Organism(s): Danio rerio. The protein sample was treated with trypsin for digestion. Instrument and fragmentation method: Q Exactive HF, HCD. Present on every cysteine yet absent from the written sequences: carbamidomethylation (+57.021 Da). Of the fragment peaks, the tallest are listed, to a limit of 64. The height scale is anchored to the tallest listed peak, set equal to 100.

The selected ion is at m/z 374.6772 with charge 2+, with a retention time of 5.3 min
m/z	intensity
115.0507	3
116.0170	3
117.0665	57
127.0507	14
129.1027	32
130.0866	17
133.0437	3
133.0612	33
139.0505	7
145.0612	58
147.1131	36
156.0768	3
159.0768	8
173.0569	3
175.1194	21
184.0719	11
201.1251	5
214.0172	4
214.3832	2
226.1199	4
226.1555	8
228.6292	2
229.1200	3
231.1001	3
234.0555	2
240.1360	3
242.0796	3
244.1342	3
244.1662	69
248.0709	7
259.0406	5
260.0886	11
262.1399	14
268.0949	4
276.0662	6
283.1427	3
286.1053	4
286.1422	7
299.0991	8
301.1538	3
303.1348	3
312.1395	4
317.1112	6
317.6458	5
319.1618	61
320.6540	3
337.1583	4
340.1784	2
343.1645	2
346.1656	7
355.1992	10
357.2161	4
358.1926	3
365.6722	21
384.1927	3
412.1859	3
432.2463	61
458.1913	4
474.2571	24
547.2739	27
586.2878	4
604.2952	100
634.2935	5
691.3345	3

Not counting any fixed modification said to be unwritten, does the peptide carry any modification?
None to report.

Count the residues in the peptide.
A total of 8 residues.

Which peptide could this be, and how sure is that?
GSGDIGDK (0.99)

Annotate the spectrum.
117.0665,a2
127.0507,b2-H2O
129.1027,y1-H2O
130.0866,y1-NH3
145.0612,b2
147.1131,y1
173.0569,int(GD)
184.0719,b3-H2O
201.1251,int(DI-CO)
229.1200,int(DI)
242.0796,int(SGD-H2O)
260.0886,int(SGD)
262.1399,y2
286.1422,int(GDI)
299.0991,b4-H2O
301.1538,y3-H2O
317.1112,b4
319.1618,y3
337.1583,y7-H2O++
343.1645,int(GDIG)
346.1656,y7++
365.6722,prec-H2O++
412.1859,b5-H2O
432.2463,y4
547.2739,y5
586.2878,y6-H2O
604.2952,y6

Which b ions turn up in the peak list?
b2 and b4.

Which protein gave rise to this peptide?
chitinase (chia.6, F1QJL0), residues 231 to 238.